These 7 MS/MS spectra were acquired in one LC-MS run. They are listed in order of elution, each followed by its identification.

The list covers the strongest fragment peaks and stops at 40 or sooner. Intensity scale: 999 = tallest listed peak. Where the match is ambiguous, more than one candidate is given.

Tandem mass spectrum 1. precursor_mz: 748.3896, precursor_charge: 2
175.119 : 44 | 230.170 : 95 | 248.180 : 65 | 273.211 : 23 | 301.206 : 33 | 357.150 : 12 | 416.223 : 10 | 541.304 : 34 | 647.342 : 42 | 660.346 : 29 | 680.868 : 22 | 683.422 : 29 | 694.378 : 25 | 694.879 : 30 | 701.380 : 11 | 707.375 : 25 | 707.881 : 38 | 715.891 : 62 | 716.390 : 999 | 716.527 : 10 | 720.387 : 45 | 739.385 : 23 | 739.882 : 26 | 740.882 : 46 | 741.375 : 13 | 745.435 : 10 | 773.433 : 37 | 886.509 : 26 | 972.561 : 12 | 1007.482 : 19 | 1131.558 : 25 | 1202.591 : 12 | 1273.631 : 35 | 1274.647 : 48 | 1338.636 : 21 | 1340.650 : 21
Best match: [TMT6plex]-AGGTGSIINM[Oxidation]SSR
Assignment confidence: 0.90
Modifications: a TMT 6/10/11-plex tag on the N-terminus and oxidation on M10
Precursor error: -1.1 ppm
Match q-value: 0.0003
Observed mass: 1494.765 Da
Residues whose order the peaks leave open: G2-S6, N9-S12
Peak identities:
175.119  y1
230.170  cleaved tag
273.211  a1
301.206  b1
660.346  b6
716.390  precursor-64^2
739.385  precursor-18^2
739.882  precursor-17^2
745.435  a7
773.433  b7
886.509  b8

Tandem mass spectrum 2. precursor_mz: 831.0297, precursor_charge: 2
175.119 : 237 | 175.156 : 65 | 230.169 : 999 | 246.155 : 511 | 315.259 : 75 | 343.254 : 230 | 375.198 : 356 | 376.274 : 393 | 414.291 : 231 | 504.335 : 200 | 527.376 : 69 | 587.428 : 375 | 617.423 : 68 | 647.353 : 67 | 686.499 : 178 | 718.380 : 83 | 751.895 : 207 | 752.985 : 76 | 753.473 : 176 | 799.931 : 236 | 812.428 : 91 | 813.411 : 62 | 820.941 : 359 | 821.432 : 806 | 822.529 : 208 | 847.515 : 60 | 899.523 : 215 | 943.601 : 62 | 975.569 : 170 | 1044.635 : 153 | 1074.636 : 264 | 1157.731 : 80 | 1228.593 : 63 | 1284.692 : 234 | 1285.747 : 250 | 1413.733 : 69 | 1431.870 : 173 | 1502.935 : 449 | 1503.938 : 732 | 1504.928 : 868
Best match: [TMT6plex]-K[TMT6plex]VQETLQK[TMT6plex]
Assignment confidence: 0.99
Modifications: a TMT 6/10/11-plex tag on the N-terminus, a TMT 6/10/11-plex tag on K1 and a TMT 6/10/11-plex tag on K8
Precursor error: -2.6 ppm
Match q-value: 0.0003
Observed mass: 1660.045 Da
Residues whose order the peaks leave open: none
Peak identities:
230.169  cleaved tag
376.274  y1
504.335  y2
587.428  b1
617.423  y3
686.499  b2
822.529  precursor-17^2
847.515  y5
943.601  b4
975.569  y6
1044.635  b5
1074.636  y7
1157.731  b6

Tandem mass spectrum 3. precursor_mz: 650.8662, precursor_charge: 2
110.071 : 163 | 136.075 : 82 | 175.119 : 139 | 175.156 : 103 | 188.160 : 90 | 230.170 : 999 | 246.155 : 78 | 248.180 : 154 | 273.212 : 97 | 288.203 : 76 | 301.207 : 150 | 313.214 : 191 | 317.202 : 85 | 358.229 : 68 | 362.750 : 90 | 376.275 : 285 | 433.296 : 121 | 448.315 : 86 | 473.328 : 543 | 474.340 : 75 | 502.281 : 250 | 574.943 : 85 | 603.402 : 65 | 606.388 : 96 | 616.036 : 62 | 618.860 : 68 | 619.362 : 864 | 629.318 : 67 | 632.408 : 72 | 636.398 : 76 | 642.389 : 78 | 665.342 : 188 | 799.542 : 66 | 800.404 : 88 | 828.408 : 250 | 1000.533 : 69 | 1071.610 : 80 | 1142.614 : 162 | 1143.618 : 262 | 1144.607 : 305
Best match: [TMT6plex]-AGGSYYPK[TMT6plex]
Assignment confidence: 0.99
Modifications: a TMT 6/10/11-plex tag on the N-terminus and a TMT 6/10/11-plex tag on K8
Precursor error: -3.9 ppm
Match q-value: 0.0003
Observed mass: 1299.718 Da
Residues whose order the peaks leave open: G3-S4
Peak identities:
136.075  imm. Y
230.170  cleaved tag
273.212  a1
301.207  b1
358.229  b2
376.275  y1
473.328  y2
502.281  b4
619.362  y3-17
636.398  y3
665.342  b5
828.408  b6
1000.533  y7

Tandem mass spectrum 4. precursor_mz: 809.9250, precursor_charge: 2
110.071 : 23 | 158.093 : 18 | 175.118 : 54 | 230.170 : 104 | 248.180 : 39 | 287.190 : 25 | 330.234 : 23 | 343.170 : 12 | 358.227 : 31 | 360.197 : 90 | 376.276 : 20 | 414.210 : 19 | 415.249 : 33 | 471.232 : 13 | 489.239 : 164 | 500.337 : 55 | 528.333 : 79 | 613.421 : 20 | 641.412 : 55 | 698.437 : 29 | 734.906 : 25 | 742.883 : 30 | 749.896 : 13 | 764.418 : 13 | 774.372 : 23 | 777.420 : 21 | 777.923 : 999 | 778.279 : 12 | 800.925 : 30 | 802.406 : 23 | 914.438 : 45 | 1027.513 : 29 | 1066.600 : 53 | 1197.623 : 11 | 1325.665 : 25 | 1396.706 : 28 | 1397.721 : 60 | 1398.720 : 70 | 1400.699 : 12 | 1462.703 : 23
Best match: [TMT6plex]-GAGLLGM[Oxidation]GIDEGGAR
Assignment confidence: 0.99
Modifications: a TMT 6/10/11-plex tag on the N-terminus and oxidation on M7
Precursor error: +0.4 ppm
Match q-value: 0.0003
Observed mass: 1617.835 Da
Residues whose order the peaks leave open: G8-D10, G12-A14
Peak identities:
158.093  y1-17
175.118  y1
230.170  cleaved tag
287.190  b1
330.234  a2
343.170  y4-17
358.227  b2
360.197  y4
415.249  b3
471.232  y5-18
489.239  y5
500.337  a4
528.333  b4
613.421  a5
641.412  b5
698.437  b6
774.372  y8
777.923  precursor-64^2
1027.513  y11-64
1066.600  b10-64
1197.623  y13-64

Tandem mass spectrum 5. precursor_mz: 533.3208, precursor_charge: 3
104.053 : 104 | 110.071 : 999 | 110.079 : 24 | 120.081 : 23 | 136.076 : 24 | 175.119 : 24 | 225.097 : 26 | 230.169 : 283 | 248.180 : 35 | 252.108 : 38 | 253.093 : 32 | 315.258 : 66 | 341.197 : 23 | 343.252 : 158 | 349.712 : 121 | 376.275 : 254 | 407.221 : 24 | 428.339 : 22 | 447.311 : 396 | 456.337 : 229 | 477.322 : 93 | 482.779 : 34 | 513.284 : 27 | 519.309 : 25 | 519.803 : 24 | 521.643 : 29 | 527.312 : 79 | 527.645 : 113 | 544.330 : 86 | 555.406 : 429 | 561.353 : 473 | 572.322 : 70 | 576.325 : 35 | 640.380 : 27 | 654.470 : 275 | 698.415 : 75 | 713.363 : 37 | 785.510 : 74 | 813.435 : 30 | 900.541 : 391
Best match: [TMT6plex]-IIVVMDHNAK[TMT6plex]
Assignment confidence: 0.99
Modifications: a TMT 6/10/11-plex tag on the N-terminus and a TMT 6/10/11-plex tag on K10
Precursor error: -1.3 ppm
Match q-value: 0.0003
Observed mass: 1596.941 Da
Residues whose order the peaks leave open: none
Peak identities:
104.053  imm. M
110.071  imm. H
225.097  internal DH-28
230.169  cleaved tag
252.108  internal HN
253.093  internal DH
315.258  a1
341.197  y4-17^2
343.252  b1
349.712  y4^2
376.275  y1
407.221  y5^2
428.339  a2
447.311  y2
456.337  b2
519.309  b7^2
527.312  precursor-18^3
527.645  precursor-17^3
544.330  y3-17
555.406  b3
561.353  y3
576.325  b8^2
654.470  b4
698.415  y4
785.510  b5
813.435  y5
900.541  b6

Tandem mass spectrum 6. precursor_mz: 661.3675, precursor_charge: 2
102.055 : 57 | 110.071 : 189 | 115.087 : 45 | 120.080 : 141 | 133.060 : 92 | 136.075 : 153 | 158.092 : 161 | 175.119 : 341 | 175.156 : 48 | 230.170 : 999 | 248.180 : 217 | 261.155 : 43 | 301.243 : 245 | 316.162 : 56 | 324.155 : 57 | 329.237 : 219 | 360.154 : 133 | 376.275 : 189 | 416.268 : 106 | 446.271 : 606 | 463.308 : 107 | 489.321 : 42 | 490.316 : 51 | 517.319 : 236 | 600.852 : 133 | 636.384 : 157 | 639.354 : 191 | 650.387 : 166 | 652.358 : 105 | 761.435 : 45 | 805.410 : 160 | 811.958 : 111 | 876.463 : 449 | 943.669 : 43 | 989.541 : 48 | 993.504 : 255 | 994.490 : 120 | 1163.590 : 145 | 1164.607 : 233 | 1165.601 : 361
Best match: [TMT6plex]-VSTPFDLTGR
Assignment confidence: 0.99
Modifications: a TMT 6/10/11-plex tag on the N-terminus
Precursor error: -2.7 ppm
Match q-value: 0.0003
Observed mass: 1320.720 Da
Residues whose order the peaks leave open: P4-F5, T8-G9
Peak identities:
120.080  imm. F
158.092  y1-17
175.119  y1
230.170  cleaved tag
301.243  a1
316.162  y3-17
329.237  b1
360.154  internal PFD
416.268  b2
446.271  y4
489.321  a3
517.319  b3
652.358  precursor-18^2
761.435  b5
805.410  y7
876.463  b6
989.541  b7
993.504  y9

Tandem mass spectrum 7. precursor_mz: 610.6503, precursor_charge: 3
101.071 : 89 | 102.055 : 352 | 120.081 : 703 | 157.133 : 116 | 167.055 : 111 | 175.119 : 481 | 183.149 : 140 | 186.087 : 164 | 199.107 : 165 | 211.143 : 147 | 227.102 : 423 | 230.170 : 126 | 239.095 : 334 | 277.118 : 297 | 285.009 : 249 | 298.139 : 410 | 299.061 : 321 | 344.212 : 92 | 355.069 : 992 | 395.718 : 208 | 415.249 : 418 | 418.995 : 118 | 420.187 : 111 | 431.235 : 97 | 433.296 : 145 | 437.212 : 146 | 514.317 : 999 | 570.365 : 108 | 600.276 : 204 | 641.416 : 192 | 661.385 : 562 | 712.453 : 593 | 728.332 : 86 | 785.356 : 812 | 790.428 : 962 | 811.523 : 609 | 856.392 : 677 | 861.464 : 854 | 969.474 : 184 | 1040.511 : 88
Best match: [TMT6plex]-NAVFEALAGQYFDR
Assignment confidence: 0.99
Modifications: a TMT 6/10/11-plex tag on the N-terminus
Precursor error: -1.1 ppm
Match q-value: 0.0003
Observed mass: 1828.929 Da
Residues whose order the peaks leave open: F12-D13
Peak identities:
101.071  imm. Q
102.055  imm. E
120.081  imm. F
175.119  y1
186.087  internal GQ
230.170  cleaved tag
277.118  internal FE
344.212  b1
415.249  b2
420.187  y3-17
437.212  y3
514.317  b3
600.276  y4
661.385  b4
728.332  y5
785.356  y6
790.428  b5
856.392  y7
861.464  b6
969.474  y8
1040.511  y9

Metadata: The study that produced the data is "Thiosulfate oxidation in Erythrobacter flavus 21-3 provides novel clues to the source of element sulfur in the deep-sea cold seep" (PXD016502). Origin (species): Qipengyuania flava. Cells lysed in 8 M urea with sonication, reduced, alkylated and digested with trypsin; TMT labelled; high-pH reversed-phase fractionation into 18 fractions; nanoLC-MS/MS on a Q Exactive Plus with an EASY-nLC 1000. Sample details: strain: 21-3; genome: CP032228; material: cells; genotype: wild type; medium: 2216E marine broth in artificial seawater. Digest: trypsin. Acquisition: HCD on Q Exactive Plus.